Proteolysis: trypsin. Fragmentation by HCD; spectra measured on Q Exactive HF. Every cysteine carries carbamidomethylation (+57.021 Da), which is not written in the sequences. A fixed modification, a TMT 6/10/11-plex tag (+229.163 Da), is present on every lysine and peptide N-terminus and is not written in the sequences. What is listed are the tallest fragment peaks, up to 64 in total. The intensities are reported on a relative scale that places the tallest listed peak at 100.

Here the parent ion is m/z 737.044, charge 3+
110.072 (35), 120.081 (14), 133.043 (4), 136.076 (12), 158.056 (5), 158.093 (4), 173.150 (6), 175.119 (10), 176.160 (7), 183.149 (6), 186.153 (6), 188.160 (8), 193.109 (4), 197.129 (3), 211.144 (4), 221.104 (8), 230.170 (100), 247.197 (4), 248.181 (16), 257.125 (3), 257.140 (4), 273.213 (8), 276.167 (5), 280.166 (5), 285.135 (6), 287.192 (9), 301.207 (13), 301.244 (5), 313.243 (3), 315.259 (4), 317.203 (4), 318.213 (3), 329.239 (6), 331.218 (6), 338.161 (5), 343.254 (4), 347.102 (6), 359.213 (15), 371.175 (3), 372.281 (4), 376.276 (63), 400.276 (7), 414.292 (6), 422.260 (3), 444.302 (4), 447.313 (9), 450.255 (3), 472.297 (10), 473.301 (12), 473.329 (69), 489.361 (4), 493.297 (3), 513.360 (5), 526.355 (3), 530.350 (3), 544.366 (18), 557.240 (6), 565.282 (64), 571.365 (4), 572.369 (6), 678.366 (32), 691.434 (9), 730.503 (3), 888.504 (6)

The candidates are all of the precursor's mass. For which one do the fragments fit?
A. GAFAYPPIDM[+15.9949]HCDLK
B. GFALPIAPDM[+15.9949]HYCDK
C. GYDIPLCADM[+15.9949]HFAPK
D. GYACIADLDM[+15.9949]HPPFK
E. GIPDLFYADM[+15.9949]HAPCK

C, which is GYDIPLCADM[+15.9949]HFAPK.

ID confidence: 99%
Matched peaks:
110.072 → Imm-H
120.081 → Imm-F
133.043 → Imm-C(cam)
136.076 → Imm-Y
183.149 → internal IP-28
211.144 → internal IP
230.170 → tag ion
257.140 → internal HF-28
285.135 → internal HF
287.192 → b1
347.102 → internal CAD
371.175 → internal PLC
376.276 → y1
422.260 → a2
450.255 → b2
473.329 → y2
526.355 → y3-18
544.366 → y3
557.240 → internal PLCAD
565.282 → b3
678.366 → b4
691.434 → y4
888.504 → b6